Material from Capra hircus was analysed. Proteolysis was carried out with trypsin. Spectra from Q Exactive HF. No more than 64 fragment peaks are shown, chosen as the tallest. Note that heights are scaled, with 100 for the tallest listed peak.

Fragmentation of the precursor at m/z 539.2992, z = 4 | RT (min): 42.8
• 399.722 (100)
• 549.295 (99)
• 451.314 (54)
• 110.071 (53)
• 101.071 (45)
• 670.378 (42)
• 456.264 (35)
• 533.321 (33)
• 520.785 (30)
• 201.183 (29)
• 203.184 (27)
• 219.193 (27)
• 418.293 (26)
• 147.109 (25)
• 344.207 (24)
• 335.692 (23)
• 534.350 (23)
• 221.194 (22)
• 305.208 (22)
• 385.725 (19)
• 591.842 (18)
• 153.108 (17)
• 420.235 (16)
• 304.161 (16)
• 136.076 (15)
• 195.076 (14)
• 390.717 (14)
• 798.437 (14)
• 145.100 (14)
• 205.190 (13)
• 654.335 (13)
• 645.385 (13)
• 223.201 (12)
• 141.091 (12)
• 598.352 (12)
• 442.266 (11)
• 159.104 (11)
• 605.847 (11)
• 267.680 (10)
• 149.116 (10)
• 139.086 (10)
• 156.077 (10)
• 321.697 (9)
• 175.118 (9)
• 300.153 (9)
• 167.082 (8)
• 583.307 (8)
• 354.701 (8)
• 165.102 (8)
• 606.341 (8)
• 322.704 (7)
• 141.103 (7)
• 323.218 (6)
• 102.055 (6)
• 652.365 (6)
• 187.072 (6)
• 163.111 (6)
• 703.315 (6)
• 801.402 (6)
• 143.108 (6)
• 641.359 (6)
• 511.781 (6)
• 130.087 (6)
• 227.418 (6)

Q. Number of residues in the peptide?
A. Residue count: 13.

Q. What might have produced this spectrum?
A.
- [+304.2054]-LN[+0.9840]HQLEGLAFQM[+15.9949]K[+304.2054] [99%]

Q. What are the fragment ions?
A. {"immonium Q": 101.07, "immonium E": 102.06, "immonium H": 110.07, "int. EG": 187.07, "int. LEG": 300.15, "b3(2+)": 335.69, "b4-H2O(2+)": 390.72, "b4(2+)": 399.72, "b1": 418.29, "y1": 451.31, "b5(2+)": 456.26, "b6-H2O(2+)": 511.78, "b6(2+)": 520.79, "b2": 533.32, "y2-CH4SO": 534.35, "b7(2+)": 549.30, "y2": 598.35, "b9(2+)": 641.36, "b3-H2O": 652.37, "b3": 670.38, "b4": 798.44}

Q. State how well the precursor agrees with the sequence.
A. The calculated m/z comes out at 539.3014, for an error of -4.1 ppm.